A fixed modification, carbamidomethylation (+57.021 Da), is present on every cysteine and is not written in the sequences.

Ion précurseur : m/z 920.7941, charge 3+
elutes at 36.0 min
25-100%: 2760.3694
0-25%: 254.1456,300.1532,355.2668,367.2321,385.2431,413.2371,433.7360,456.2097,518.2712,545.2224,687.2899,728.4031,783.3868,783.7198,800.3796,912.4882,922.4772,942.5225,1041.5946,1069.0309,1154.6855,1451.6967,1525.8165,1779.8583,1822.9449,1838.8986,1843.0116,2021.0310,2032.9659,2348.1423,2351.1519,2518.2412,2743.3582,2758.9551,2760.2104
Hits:
- ELGIPDDKLN(deam)VNGGACALGHPIGASGAR (55%)
- ELGIPDDKLNVN(deam)GGACALGHPIGASGAR (30%)
These differ only in where the modification sits.
Precursor neutral mass: 2759.360 Da
Labelled peaks for the leading candidate: b3 at 300.15, a4 at 385.24, b4 at 413.24, PDDK internal at 456.21, y6 at 518.27, y8 at 728.40, y17^2 at 783.39, y10 at 922.48, y16 at 1451.70, y19 at 1779.86, b18 at 1838.90, y21 at 2021.03, b20 at 2032.97, y24 at 2348.14, y26 at 2518.24, precursor at 2760.37

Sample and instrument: Sample source (organism): Caulobacter vibrioides NA1000. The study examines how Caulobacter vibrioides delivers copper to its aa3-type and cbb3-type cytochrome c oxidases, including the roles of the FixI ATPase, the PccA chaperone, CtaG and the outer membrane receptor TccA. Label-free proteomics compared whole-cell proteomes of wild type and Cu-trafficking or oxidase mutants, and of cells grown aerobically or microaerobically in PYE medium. Recorded for this sample: strain: NA1000; material: whole cells. Protein cleavage by trypsin. The spectra were recorded on timsTOF Pro.